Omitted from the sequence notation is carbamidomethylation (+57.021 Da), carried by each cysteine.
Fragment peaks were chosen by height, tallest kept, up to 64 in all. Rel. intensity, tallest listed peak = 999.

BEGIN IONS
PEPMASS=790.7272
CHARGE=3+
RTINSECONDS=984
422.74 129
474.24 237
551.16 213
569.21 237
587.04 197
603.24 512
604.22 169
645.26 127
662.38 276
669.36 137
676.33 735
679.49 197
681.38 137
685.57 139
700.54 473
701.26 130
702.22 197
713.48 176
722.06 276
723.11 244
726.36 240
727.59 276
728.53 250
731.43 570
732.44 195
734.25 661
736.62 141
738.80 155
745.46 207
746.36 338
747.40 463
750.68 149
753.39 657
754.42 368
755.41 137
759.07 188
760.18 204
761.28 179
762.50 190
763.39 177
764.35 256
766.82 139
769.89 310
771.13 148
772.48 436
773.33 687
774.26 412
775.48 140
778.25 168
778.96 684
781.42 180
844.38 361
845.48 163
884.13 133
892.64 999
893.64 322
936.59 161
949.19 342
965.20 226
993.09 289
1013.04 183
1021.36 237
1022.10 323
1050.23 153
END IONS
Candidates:
  LGTGGGGSPDKSPSAQELKEQGNR: 90%
Chemical formula: C96H160N32O38
Precursor mass error: +1.1 ppm
Share of listed intensity explained: 36%
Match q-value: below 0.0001
Protein match: E3 ubiquitin-protein ligase CHIP (Stub1, Q9WUD1)
Protein positions: 13-36
Taxon: Mus musculus
Interpreted peaks: 474.24 -> y4+; 569.21 -> b8-H2O+; 587.04 -> b8+ or y10++; 603.24 -> y5+; 604.22 -> y5+ 13C; 700.54 -> y21+++; 731.43 -> y6+; 732.44 -> y6+ 13C; 734.25 -> y22+++; 753.39 -> y23+++; 844.38 -> y7+; 845.48 -> y7+ 13C; 892.64 -> y16++; 949.19 -> b20++; 993.09 -> y19++; 1021.36 -> y20++; 1050.23 -> y21++

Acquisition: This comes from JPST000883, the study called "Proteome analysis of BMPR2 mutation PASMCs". Species sampled: Mus musculus. Conditions of this sample: material: pulmonary artery smooth muscle cells; genotype: BMPR2 mutant, PERK conditional knockout; treatment: hypoxia. Digestion: trypsin. Recorded on Orbitrap Fusion ETD. Low-resolution MS/MS; allow 0.5 m/z on fragment masses.